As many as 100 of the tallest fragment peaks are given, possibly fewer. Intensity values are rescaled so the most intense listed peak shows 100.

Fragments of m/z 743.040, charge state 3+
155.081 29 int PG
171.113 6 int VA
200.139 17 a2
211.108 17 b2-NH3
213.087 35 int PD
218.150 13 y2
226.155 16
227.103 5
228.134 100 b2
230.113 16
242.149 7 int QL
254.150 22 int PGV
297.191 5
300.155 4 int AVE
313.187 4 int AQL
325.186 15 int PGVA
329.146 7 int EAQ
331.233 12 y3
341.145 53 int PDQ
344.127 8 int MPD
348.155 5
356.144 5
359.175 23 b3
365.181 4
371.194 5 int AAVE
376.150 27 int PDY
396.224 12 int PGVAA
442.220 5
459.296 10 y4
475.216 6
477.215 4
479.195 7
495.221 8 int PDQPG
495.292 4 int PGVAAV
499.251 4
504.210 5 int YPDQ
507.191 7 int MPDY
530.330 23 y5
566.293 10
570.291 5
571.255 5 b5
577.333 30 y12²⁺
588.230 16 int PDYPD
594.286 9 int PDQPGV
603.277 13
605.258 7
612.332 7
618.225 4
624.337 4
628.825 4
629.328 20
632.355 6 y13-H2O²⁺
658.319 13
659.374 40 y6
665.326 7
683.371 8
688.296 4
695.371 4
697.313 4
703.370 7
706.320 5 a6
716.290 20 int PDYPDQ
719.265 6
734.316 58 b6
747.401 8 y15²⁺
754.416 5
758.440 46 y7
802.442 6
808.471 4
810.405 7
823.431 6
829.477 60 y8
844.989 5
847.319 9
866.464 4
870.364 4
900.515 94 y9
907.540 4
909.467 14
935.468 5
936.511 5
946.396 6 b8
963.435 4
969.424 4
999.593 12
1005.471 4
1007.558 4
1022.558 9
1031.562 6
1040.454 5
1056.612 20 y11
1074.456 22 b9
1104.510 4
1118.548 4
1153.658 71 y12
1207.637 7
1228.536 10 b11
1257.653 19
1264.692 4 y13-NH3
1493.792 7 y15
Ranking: {"VQMPDYPDQPGVAAVEAQLAK": "99%"}
Mods: none | Chemical formula: C98H155N25O32S | Theoretical neutral mass: 2226.0991 Da | Share of listed intensity explained: 73% | Cleavages seen: 16 of 20 | From protein: Phospho-2-dehydro-3-deoxyheptonate aldolase (Pden_3934, A1B906) | Organism: Paracoccus denitrificans

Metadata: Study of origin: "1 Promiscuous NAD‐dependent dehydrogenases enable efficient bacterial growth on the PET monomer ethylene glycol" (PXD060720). Organism: Paracoccus denitrificans SD1. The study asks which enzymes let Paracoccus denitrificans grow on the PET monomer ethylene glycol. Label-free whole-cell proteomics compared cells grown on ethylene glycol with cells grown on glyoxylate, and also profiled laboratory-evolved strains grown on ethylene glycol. The proteins had been digested by trypsin. Instrument: Orbitrap Exploris 480; fragmentation: HCD.